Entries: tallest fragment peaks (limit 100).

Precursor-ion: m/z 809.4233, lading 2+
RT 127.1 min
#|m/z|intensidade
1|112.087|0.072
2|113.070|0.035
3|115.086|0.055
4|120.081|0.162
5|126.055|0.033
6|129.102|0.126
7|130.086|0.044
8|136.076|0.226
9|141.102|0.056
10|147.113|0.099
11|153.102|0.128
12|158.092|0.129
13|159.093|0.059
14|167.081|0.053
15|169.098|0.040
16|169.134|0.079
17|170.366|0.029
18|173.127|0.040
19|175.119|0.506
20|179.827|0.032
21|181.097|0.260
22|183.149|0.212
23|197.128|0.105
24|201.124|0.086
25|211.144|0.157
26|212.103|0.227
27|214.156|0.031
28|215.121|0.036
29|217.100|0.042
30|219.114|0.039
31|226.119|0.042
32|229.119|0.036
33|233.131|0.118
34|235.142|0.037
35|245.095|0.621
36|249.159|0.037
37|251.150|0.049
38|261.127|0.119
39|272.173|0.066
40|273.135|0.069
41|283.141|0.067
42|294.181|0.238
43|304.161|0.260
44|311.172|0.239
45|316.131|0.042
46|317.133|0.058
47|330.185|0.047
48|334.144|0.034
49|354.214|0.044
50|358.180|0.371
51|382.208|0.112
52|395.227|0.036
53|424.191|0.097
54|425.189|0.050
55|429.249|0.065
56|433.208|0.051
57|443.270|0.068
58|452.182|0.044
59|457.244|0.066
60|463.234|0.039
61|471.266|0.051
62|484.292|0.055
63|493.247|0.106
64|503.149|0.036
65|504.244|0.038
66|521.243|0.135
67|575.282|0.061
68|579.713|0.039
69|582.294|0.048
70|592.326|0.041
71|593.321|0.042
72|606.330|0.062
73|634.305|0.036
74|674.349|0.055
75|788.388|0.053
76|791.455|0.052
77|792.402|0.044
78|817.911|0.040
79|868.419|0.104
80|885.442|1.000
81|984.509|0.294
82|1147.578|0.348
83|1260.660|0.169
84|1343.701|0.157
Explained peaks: y1 at 175.12; y2 at 304.16; y3 at 433.21; y4 at 504.24; y5 at 575.28; y6 at 674.35; y7 at 788.39; y8 at 885.44; y9 at 984.51; y10 at 1147.58; y11 at 1260.66; b2 at 211.14; b3 at 358.18; b4 at 471.27; y1-NH3 at 158.09; y8-NH3 at 868.42; y12-CH4SO at 1343.70; b3-CH4SO at 294.18; a2 at 183.15; a3 at 330.19; a4 at 443.27; int. VP-CO at 169.13; int. VP at 197.13; int. PN at 212.10; int. PM(+15.99)-CO at 217.10; int. M(+15.99)L-CO at 233.13; int. PM(+15.99) at 245.10; int. M(+15.99)L at 261.13; int. VPN at 311.17; int. PNVA at 382.21; int. M(+15.99)LY at 424.19; int. PM(+15.99)LY at 521.24; immonium R-NH3 at 112.09; immonium Y at 136.08
Candidate: LPM(+15.99)LYVPNVAAEER
ID confidence: 0.99
Monoisotopic mass: 1616.8232 Da
Bonds covered: 12 of 13
Protein match: Flagellar radial spoke protein 2 (RSP2, Q6UBQ3)
Location: 247-260
Order not shown by the fragments: L1-P2

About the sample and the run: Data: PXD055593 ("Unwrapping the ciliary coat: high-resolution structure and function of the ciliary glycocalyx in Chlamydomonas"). Sample species: Chlamydomonas reinhardtii. The peptides result from digestion with trypsin. Spectra from Q Exactive HF, fragmentation method HCD.